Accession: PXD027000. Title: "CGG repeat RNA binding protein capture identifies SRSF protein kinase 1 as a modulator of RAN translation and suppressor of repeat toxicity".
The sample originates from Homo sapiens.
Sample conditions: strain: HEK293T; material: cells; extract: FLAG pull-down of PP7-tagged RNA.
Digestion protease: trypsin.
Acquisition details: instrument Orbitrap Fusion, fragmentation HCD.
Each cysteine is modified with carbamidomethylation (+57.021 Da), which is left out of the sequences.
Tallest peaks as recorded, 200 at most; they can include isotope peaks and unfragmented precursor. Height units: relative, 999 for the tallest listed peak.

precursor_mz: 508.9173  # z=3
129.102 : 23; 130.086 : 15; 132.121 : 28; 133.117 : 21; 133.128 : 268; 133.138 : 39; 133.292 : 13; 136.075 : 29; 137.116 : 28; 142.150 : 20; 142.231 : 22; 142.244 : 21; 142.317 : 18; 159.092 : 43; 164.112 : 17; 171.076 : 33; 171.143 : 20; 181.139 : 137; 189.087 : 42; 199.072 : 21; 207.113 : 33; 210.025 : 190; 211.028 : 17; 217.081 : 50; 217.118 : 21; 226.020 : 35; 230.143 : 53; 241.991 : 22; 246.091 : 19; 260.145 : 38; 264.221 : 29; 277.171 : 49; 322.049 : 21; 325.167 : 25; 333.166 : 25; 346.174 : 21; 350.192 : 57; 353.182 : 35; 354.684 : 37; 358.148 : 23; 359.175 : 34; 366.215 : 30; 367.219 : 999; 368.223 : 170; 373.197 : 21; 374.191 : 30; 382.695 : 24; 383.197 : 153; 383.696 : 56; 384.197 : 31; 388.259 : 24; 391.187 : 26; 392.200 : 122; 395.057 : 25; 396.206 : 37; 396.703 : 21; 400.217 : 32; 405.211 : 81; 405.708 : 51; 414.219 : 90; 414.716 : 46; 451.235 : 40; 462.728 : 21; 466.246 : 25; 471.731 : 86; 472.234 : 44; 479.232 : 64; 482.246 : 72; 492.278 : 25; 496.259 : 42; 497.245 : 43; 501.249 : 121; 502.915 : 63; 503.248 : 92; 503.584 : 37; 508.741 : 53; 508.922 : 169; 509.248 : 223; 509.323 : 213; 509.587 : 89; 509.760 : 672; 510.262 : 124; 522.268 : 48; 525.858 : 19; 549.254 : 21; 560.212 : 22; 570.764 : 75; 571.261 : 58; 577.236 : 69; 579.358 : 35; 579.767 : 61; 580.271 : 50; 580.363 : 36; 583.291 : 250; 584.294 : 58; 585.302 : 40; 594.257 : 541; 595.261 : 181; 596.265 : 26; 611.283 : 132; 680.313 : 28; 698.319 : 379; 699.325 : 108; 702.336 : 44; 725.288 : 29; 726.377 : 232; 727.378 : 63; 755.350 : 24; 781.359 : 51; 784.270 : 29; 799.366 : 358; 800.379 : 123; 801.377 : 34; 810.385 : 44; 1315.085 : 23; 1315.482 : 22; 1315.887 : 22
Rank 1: NR(+6.02)DSDK(+4.03)TDTDWR(+6.02) 99%
Modified residues: a heavy SILAC label on R2, a SILAC label on K6 and a heavy SILAC label on R12; Elemental formula: C48[13C]12H89[2H]4N21O25; Calculated mass: 1523.7305 Da; Precursor error: -0.3 ppm; Explained intensity: 56%; Backbone bonds with an ion: 10 of 11; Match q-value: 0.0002; Source protein: Eukaryotic translation initiation factor 4B (EIF4B, P23588); Protein's organism: Homo sapiens; Neutral mass: 1523.730 Da; Residues whose order the peaks leave open: N1-R2
Annotated peaks: 367.22: y2, 594.26: b5, 698.32: y5, 799.37: y6, 583.29: y4, 726.38: b6, 595.26: b5 isotope, 368.22: y2 isotope, 181.14: y1, 392.20: b3, 699.33: y5 isotope, 503.25: precursor-NH3+++, 414.22: b7++, 471.73: b8++, 405.21: b7-H2O++, 570.76: b10-H2O++, 482.25: y3, 577.24: b5-NH3, 479.23: b4, 502.92: precursor-H2O+++, 727.38: b6 isotope, 579.77: b10++, 571.26: b10-H2O++ isotope, 584.29: y4 isotope, 350.19: y2-NH3, 405.71: b7-NH3++, 781.36: y6-H2O, 580.27: b10++ isotope, 217.08: internal TD, 277.17: b2, 810.39: b7-NH3, 472.23: b8++ isotope, 159.09: immonium W, 189.09: internal TD-CO, 585.30: y4 2nd isotope, 451.24: a4, 260.15: b2-NH3, 354.68: b6-H2O++, 503.58: precursor-NH3+++ isotope, 374.19: b3-H2O, 680.31: y5-H2O, 596.27: b5 2nd isotope, 391.19: y6-H2O++, 466.25: y7++, 462.73: b8-H2O++, 199.07: internal TD-H2O, 164.11: y1-NH3, 130.09: b2-H2O++